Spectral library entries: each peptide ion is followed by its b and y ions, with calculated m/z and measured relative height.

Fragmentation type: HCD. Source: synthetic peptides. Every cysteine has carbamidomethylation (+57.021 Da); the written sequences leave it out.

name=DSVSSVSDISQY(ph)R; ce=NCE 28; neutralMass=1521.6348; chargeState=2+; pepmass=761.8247
#m/z, Height, Ion
175.119, 0.100, y1
302.135, 0.100, b3
389.167, 0.070, b4
418.149, 0.080, y2
611.261, 0.230, y10(2+)
633.239, 0.390, y4
746.323, 0.240, y5
861.350, 0.180, y6
948.382, 1.000, y7
1047.451, 0.300, y8
1134.483, 0.360, y9
1221.515, 0.430, y10

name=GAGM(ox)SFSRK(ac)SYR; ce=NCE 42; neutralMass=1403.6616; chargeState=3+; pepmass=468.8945
#m/z, Height, Ion
129.066, 0.460, b2
175.119, 0.720, y1
186.087, 0.280, b3
338.182, 0.570, y2
376.214, 0.130, y5(2+)
419.730, 0.380, y6(2+)
425.214, 0.250, y3
493.264, 0.420, y7(2+)
536.780, 1.000, y8(2+)
595.320, 0.290, y4
638.809, 0.150, y10(2+)

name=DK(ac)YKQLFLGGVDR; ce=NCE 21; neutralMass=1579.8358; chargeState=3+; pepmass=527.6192
#m/z, Height, Ion
175.119, 0.020, y1
252.132, 0.030, y5(2+)
286.140, 0.070, b2
290.146, 0.020, y2
308.674, 0.180, y6(2+)
353.182, 0.020, b5(2+)
382.208, 0.050, y7(2+)
389.214, 0.030, y3
409.724, 0.140, b6(2+)
446.236, 0.150, y4
449.203, 0.030, b3
483.258, 0.360, b7(2+)
503.257, 1.000, y5
539.800, 0.190, b8(2+)
566.827, 0.020, y10(2+)
568.311, 0.050, b9(2+)
577.298, 0.020, b4
616.341, 0.470, y6
648.359, 0.140, y11(2+)
705.357, 0.120, b5
763.410, 0.120, y7
818.441, 0.280, b6
965.509, 0.380, b7
1078.593, 0.020, b8

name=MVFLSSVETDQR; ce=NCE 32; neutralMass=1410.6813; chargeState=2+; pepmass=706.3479
#m/z, Height, Ion
175.119, 0.060, y1
231.116, 0.580, b2
303.178, 0.510, y2
378.185, 0.330, b3
418.204, 0.030, y3
491.269, 0.030, b4
519.252, 0.110, y4
578.301, 0.010, b5
648.295, 0.230, y5
747.363, 0.160, y6
834.395, 0.370, y7
921.427, 1.000, y8
1034.511, 0.390, y9
1181.580, 0.460, y10
1280.648, 0.030, y11

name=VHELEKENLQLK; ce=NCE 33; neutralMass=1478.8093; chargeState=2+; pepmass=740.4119
#m/z, Height, Ion
147.113, 0.110, y1
237.135, 1.000, b2
260.197, 0.180, y2
366.177, 0.630, b3
388.255, 0.070, y3
479.261, 0.120, b4
490.246, 0.010, b8(2+)
501.340, 0.060, y4
546.788, 0.030, b9(2+)
608.304, 0.130, b5
610.817, 0.050, b10(2+)
615.382, 0.090, y5
622.348, 0.060, y10(2+)
667.359, 0.020, b11(2+)
690.878, 0.520, y11(2+)
736.399, 0.030, b6
744.425, 0.130, y6
865.441, 0.030, b7
872.520, 0.190, y7
979.484, 0.050, b8
1001.563, 0.200, y8
1092.568, 0.080, b9
1114.647, 0.300, y9
1220.627, 0.070, b10
1243.689, 0.440, y10

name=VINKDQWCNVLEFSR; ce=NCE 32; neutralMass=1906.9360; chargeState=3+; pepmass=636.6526
#m/z, Height, Ion
175.119, 0.090, y1
213.160, 0.230, b2
262.151, 0.060, y2
326.177, 0.020, y5(2+)
327.203, 0.040, b3
409.219, 0.300, y3
442.735, 0.020, b7(2+)
455.298, 0.020, b4
522.750, 0.030, b8(2+)
538.262, 0.440, y4
570.325, 0.030, b5
579.772, 0.050, b9(2+)
629.306, 0.050, b10(2+)
651.346, 1.000, y5
698.383, 0.100, b6
750.414, 0.180, y6
791.378, 0.070, y12(2+)
848.399, 0.280, y13(2+)
864.457, 0.320, y7
884.462, 0.070, b7
904.941, 0.060, y14(2+)
1024.488, 0.180, y8
1044.493, 0.030, b8
1158.536, 0.070, b9
1210.567, 0.080, y9
1257.604, 0.010, b10
1338.626, 0.050, y10
1453.653, 0.080, y11

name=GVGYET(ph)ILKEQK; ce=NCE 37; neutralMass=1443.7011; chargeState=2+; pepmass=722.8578
#m/z, Height, Ion
147.113, 0.440, y1
157.097, 0.430, b2
214.119, 0.580, b3
275.171, 0.400, y2
404.214, 0.350, y3
532.309, 0.800, y4
644.813, 0.100, y10(2+)
645.393, 1.000, y5
758.477, 0.400, y6

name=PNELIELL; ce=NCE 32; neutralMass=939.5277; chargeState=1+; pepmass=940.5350
#m/z, Height, Ion
212.103, 0.310, b2
341.146, 1.000, b3
454.230, 0.970, b4
567.314, 0.210, b5
696.356, 0.260, b6
809.440, 0.070, b7

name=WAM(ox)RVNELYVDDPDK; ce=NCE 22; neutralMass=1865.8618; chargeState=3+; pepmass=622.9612
#m/z, Height, Ion
147.113, 0.087, y1
258.124, 0.087, b2
359.193, 0.435, y3
426.193, 0.174, y7(2+)
452.211, 0.435, b7(2+)
474.219, 0.130, y4
508.753, 0.609, b8(2+)
589.246, 0.348, y5
590.284, 0.435, b9(2+)
639.819, 0.087, b10(2+)
688.315, 0.696, y6
697.332, 0.043, b11(2+)
754.846, 0.174, b12(2+)
805.380, 0.435, y13(2+)
840.898, 0.391, y14(2+)
851.378, 1.000, y7
903.414, 0.217, b7
964.462, 0.130, y8
1016.498, 0.261, b8

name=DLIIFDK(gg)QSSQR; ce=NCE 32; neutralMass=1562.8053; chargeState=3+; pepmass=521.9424
#m/z, Height, Ion
175.119, 0.150, y1
229.118, 1.000, b2
303.178, 0.090, y2
342.202, 0.310, b3
390.210, 0.300, y3
424.223, 0.270, y6(2+)
455.286, 0.030, b4
477.242, 0.890, y4
481.736, 0.250, y7(2+)
555.270, 0.980, y8(2+)
605.300, 0.740, y5
611.812, 0.500, y9(2+)
668.354, 0.120, y10(2+)
847.438, 0.340, y6
962.465, 0.820, y7
1109.533, 0.740, y8
1222.617, 0.030, y9

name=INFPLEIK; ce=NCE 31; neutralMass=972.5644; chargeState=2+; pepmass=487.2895
#m/z, Height, Ion
147.113, 0.110, y1
228.134, 0.910, b2
260.197, 0.230, y2
300.192, 0.090, y5(2+)
373.726, 0.050, y6(2+)
375.203, 0.070, b3
389.239, 0.140, y3
472.255, 0.010, b4
502.324, 0.150, y4
599.376, 1.000, y5
714.382, 0.030, b6
746.445, 0.640, y6
860.488, 0.410, y7

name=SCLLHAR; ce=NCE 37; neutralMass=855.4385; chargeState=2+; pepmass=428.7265
#m/z, Height, Ion
175.119, 0.680, y1
246.156, 0.380, y2
248.070, 0.750, b2
248.653, 0.090, y4(2+)
361.154, 0.100, b3
383.215, 0.830, y3
385.211, 0.040, y6(2+)
496.299, 1.000, y4
609.383, 0.890, y5
769.414, 0.050, y6

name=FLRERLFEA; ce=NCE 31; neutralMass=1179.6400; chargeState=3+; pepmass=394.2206
#m/z, Height, Ion
261.160, 0.040, b2
351.706, 1.000, b5(2+)
408.248, 0.340, b6(2+)
417.261, 0.050, b3
481.782, 0.470, b7(2+)
517.293, 0.080, y8(2+)
546.303, 0.260, b4
702.405, 0.020, b5
815.489, 0.030, b6
962.557, 0.020, b7